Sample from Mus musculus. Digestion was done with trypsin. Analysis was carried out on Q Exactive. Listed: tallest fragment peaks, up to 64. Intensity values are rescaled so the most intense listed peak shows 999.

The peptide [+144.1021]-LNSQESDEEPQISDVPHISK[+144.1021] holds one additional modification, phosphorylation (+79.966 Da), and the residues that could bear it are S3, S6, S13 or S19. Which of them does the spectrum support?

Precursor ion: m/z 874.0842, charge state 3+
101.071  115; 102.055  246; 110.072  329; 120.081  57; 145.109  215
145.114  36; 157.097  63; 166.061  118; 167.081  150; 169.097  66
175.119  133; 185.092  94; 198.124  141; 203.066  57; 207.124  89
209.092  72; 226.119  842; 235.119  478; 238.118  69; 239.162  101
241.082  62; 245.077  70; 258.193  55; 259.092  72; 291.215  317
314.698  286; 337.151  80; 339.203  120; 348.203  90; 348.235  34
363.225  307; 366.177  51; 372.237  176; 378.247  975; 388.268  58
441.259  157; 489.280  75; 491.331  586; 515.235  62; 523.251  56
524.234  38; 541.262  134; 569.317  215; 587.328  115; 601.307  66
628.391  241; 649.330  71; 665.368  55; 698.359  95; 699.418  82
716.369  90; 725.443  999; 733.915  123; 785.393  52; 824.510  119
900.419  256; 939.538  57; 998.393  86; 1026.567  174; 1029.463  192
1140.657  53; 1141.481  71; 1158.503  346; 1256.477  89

The signal assigned to b4 at 587.328 and b5 at 716.369 is compatible with S6 and not with S3. The modification must be on S6, not on S13, to fit b7 at 998.393, y8 at 1026.567 and b9 at 1256.477. The ion evidence from y2 at 378.247, y3 at 491.331 and y5 at 725.443 matches a modified S6 and not a modification on S19. The site is S6, that is, [+144.1021]-LNSQES[+79.9663]DEEPQISDVPHISK[+144.1021].

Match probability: 90%
Alternatives: [+144.1021]-LNS[+79.9663]QESDEEPQISDVPHISK[+144.1021] (10%)
Matched peaks (top candidate): 101.071 is immonium Q, 102.055 is immonium E, 110.072 is immonium H, 145.109 is whole tag, 198.124 is internal-PQ-CO, 203.066 is internal-SD, 207.124 is internal-PH-CO, 226.119 is internal-PQ, 235.119 is internal-PH, 241.082 is internal-EE-H2O, 245.077 is internal-DE, 258.193 is b1, 259.092 is internal-EE, 291.215 is y1, 314.698 is y4++, 339.203 is internal-PQI, 348.203 is internal-PHI, 363.225 is y5++, 372.237 is b2, 378.247 is y2, 441.259 is b3-H2O, 491.331 is y3, 541.262 is internal-PQISD, 569.317 is b4-H2O, 587.328 is b4, 628.391 is y4, 698.359 is b5-H2O, 716.369 is b5, 725.443 is y5, 785.393 is b6-H3PO4, 824.510 is y6, 900.419 is b7-H3PO4, 939.538 is y7, 998.393 is b7, 1026.567 is y8, 1029.463 is b8-H3PO4, 1158.503 is b9-H3PO4, 1256.477 is b9